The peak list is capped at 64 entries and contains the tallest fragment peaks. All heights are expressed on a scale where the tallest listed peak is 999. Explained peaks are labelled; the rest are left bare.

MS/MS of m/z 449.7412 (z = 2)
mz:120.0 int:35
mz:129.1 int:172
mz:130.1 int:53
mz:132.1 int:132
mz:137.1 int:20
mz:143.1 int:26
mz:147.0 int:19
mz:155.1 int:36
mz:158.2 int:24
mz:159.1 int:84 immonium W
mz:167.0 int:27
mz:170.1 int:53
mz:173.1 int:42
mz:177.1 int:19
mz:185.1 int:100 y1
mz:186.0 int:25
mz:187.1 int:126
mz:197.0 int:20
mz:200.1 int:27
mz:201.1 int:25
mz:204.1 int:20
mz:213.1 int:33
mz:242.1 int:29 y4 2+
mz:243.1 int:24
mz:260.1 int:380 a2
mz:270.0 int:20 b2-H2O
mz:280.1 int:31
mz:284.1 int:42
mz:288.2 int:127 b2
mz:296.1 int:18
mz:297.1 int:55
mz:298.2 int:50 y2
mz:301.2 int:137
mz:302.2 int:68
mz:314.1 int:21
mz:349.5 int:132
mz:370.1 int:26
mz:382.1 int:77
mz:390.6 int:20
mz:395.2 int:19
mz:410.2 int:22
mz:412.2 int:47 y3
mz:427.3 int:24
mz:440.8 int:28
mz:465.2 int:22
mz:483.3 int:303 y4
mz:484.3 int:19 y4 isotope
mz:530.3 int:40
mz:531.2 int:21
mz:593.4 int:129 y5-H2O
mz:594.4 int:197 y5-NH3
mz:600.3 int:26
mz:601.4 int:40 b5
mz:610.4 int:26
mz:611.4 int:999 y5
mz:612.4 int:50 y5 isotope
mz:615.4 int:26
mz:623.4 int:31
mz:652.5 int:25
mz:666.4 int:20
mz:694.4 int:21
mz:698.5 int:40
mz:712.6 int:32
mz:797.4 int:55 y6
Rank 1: TWQANLR(+10.01)
Reliability: confident
Alternatives: none
Modifications: a heavy SILAC label on R7 | Theoretical neutral mass: 897.4696 Da | Precursor mass error: -2.0 ppm | Intensity explained: 57% | Backbone bonds with an ion: 6 of 6 | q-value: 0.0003 | Protein match: Eukaryotic translation initiation factor 4E (EIF4E, P06730) | Protein's organism: Homo sapiens

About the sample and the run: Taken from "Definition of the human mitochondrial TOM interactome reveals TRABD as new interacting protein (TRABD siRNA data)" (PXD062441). The sample analysed here came from Homo sapiens. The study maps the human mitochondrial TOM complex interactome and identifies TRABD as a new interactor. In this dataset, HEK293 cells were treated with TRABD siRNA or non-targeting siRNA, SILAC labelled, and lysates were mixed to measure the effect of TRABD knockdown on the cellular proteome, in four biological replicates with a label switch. Sample details: strain: HEK293 Flp-In T-REx; material: whole cell lysate; medium: SILAC DMEM high glucose with 10% dialyzed FBS; time: 72 h after siRNA transfection; silac mix: TRABD siRNA versus non-targeting siRNA. The peptides come from proteins digested with trypsin. Acquired on Orbitrap Ascend with HCD. Fragment masses are of low resolution, good to about 0.5 m/z.